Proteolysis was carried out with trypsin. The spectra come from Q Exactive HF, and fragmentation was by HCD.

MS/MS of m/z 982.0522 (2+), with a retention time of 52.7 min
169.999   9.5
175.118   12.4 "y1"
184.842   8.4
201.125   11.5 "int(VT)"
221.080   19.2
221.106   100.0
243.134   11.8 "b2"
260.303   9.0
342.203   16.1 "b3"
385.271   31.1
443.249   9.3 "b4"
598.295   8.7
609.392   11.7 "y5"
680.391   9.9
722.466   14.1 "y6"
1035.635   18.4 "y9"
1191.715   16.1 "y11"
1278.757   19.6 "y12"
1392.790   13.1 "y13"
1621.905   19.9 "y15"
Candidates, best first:
1. [Formyl]-TLVTQNSGVEALIHAILR, probability 60%
2. T[Formyl]LVTQNSGVEALIHAILR, probability 30%
Observed mass: 1962.090 Da